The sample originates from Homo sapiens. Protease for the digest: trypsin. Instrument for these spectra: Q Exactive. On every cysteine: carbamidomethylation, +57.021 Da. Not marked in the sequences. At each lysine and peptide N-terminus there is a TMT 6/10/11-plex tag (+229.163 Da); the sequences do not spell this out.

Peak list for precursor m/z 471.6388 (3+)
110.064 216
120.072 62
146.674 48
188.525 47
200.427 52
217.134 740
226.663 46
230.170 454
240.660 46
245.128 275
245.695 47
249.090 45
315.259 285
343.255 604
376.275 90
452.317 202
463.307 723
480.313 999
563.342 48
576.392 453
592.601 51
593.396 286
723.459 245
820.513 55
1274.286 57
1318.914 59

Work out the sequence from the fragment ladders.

A precursor at m/z 471.6388 with charge 3+ means a neutral mass of 1411.895 Da.

y fragments, read from the C-terminus, starting with one water and one proton (19.018):
y1 376.275: +357.257 = K(+229.16)
y2 463.307: +87.032 = S
y3 576.392: +113.085 = L/I
y4 723.459: +147.067 = F
y5 820.513: +97.054 = P
Spacing between the final y ion and MH+: 592.39 = residues left unassigned

From the N-terminus, the b series, with one proton (1.007) as its origin:
b1 343.255: +342.248 = L/I with the terminal +229.16
b2 480.313: +137.058 = H
b3 593.396: +113.083 = L/I

The peptide IHIPFISK is the match, with a theoretical mass of 1411.896 Da. The steps do not tell L from I, so the letters chosen there are not shown by the ladders.

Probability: 0.99
Peak identities: 480.31 = b2; 217.13 = internal PF-CO; 463.31 = y2; 343.26 = b1; 230.17 = tag ion; 576.39 = y3; 593.40 = b3; 315.26 = a1; 245.13 = internal PF; 723.46 = y4; 452.32 = a2; 376.28 = y1; 820.51 = y5; 240.66 = b2++